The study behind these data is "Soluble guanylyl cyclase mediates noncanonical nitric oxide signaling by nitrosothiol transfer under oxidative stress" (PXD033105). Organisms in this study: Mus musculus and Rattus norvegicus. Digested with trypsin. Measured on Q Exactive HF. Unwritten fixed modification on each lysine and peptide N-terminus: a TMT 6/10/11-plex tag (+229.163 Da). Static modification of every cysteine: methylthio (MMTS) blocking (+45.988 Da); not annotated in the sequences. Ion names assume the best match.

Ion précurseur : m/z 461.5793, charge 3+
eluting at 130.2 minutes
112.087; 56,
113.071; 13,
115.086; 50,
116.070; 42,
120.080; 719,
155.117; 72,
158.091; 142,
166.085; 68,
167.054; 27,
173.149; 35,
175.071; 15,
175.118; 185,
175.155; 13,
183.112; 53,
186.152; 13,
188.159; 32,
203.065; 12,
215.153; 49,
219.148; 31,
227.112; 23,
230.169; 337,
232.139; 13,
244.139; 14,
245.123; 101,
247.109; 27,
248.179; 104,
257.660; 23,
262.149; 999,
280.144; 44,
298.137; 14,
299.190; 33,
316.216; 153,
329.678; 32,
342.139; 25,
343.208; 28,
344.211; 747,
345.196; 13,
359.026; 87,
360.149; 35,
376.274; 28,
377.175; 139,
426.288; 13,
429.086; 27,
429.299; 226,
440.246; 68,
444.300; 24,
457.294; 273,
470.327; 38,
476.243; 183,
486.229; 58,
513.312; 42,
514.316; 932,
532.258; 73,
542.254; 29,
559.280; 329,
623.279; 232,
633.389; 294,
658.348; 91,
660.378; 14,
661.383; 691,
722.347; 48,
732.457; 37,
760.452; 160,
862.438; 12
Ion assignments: [(175.12, "y1"), (262.15, "y2"), (377.18, "y3"), (476.24, "y4"), (623.28, "y5"), (722.35, "y6"), (344.21, "b1"), (457.29, "b2"), (514.32, "b3"), (661.38, "b4"), (760.45, "b5"), (158.09, "y1-NH3"), (244.14, "y2-H2O"), (245.12, "y2-NH3"), (360.15, "y3-NH3"), (559.28, "y5-CH4SO"), (658.35, "y6-CH4SO"), (862.44, "y8-CH4SO"), (316.22, "a1"), (429.30, "a2"), (633.39, "a4"), (732.46, "a5"), (440.25, "prec-CH4SO+++"), (175.07, "DS-CO internal"), (203.07, "DS internal"), (247.11, "VM(ox) internal"), (112.09, "imm. R-NH3"), (120.08, "imm. F"), (230.17, "whole tag")]
Best candidate: NIGFVM(ox)VDSR
Estimated confidence: 0.99
Could also be: none close
PTMs: oxidation on M6
Elemental formula: C57[13C]4H100N15[15N]O18S
Theoretical neutral mass: 1381.7227 Da
Measured neutral mass: 1381.716 Da